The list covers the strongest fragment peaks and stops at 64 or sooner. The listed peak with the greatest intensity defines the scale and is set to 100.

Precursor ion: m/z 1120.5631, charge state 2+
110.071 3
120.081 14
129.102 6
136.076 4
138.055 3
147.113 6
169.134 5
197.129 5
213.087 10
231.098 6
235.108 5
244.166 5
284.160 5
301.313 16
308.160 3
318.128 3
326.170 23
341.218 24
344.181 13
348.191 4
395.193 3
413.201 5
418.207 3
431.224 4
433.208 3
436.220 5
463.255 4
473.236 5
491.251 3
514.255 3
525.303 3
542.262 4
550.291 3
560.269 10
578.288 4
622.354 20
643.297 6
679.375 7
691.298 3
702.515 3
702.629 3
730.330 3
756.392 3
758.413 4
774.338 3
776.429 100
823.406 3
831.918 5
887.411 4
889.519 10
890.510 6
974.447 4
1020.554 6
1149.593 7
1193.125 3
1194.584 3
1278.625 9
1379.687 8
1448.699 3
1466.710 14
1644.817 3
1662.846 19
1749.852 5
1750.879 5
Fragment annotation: y1 147.113, y2 244.166, y3 341.218, y5 525.303, y6 622.354, y7 679.375, y8 776.429, y9 889.519, y10 1020.554, y11 1149.593, y12 1278.625, y13 1379.687, y14 1466.710, y16 1662.846, y16++ 831.918, y17 1749.852, b2 231.098, b3 344.181, b4 491.251, b5 578.288, y1-H2O 129.102, y8-H2O 758.413, y14-H2O 1448.699, y16-H2O 1644.817, y16-NH3++ 823.406, b2-H2O 213.087, b3-H2O 326.170, b4-H2O 473.236, b5-H2O 560.269, b7-H2O 756.392, a4 463.255, int. PV-CO 169.134, int. PV 197.129, int. FS 235.108, int. SPV 284.160, int. STE 318.128, int. LFS 348.191, int. PGPPS 436.220, int. PVSTEE 643.297, imm(F) 120.081
Call: ETLFSPVSTEEMLPGPPSPPK
Chance of being right: 99%
Mods: none
Elemental formula: C101H158N22O33S
Monoisotopic mass: 2239.1082 Da
Precursor mass error: +1.5 ppm
Explained intensity: 80%
Measured neutral mass: 2239.112 Da
Stretches of unproven order: E1-T2, P6-V7, P17-S18

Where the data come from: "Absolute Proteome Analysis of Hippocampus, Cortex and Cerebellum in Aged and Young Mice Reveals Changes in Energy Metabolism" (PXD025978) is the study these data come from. Species of origin: Mus musculus. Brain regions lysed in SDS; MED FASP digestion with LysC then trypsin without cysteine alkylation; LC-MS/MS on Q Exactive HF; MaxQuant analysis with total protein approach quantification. Recorded for this sample: strain: C57BL/10J; extract: SDS lysate, MED FASP LysC and trypsin digest. Proteins were subjected to digestion with trypsin. MS instrument: Q Exactive HF | fragmentation: HCD.